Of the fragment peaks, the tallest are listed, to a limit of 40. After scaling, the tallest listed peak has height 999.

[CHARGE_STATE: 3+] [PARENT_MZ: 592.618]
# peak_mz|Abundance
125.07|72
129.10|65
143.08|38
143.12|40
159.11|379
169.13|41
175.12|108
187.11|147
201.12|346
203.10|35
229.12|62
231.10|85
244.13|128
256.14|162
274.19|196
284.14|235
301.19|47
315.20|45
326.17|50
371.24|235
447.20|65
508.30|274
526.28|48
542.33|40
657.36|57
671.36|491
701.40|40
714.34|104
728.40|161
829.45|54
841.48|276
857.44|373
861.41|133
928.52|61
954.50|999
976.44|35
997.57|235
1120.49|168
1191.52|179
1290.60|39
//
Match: AALTEVAGSDFGMHDVR (prob. 0.99)
Molecular formula: C75H118N22O26S | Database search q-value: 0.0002 | From protein: Pentachlorophenol 4-monooxygenase (pcpB4, A0ABY3YST9) | Protein positions: 247-263 | Organism: Streptomyces rimosus | Measured neutral mass: 1774.832 Da | Order taken from the database: L3-E5, G8-S9, G12-M13, H14-D15
Fragment assignments:
  125.07 b(2)-H2O
  143.08 b(2)
  175.12 y(1)
  274.19 y(2)
  526.28 y(4)
  714.34 y(6)
  861.41 y(7)
  976.44 y(8)
  1120.49 y(10)
  1191.52 y(11)
  1290.60 y(12)

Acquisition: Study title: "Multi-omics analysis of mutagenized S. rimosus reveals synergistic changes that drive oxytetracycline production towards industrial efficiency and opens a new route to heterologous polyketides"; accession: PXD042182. The sample derives from Streptomyces rimosus subsp. rimosus. Sample conditions: material: cells. Digestion was done with trypsin. Instrument of acquisition: Q Exactive HF. Where isotope peaks gave a fragment's charge, it was converted to its singly charged m/z.